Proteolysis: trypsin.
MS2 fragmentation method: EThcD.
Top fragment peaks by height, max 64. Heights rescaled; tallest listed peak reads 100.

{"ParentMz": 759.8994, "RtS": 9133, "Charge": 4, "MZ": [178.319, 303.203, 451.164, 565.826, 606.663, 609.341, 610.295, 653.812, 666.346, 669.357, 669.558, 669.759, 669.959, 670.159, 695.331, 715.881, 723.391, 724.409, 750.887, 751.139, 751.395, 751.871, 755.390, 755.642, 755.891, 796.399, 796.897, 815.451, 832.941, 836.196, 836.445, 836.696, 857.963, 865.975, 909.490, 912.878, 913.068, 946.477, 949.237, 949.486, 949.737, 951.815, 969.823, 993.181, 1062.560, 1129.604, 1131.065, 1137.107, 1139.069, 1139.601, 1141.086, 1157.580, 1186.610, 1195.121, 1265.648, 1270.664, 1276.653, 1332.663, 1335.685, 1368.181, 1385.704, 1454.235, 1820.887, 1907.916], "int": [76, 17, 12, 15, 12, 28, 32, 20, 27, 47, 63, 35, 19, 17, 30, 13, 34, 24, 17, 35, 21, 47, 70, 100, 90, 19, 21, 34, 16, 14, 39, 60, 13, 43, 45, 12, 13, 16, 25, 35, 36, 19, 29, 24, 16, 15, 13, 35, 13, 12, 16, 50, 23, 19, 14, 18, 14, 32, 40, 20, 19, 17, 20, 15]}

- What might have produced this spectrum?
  {"IATAEYDGLGDISTLADPSVVAHLIETHK": "90%"}

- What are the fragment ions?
  prec-NH3++++ = 755.64, prec-NH3++++ isotope = 755.89, prec-H2O++++ = 755.39, c23++ = 1157.58, y17++ = 909.49, y16++ = 865.98, y22++ = 1137.11, y13++ = 723.39, y15++ = 815.45, z25++ = 1332.66, c28+++ = 969.82, z11++ = 609.34, c6+ = 666.35, z6+ = 724.41, z23++ = 1186.61, z26++ = 1368.18, c18+ = 1820.89, c27++ = 1385.70, c25++ = 1270.66, c28++ = 1454.24, c3+ = 303.20, c19+ = 1907.92, z10++ = 565.83, z16++ = 857.96, y17+++ = 606.66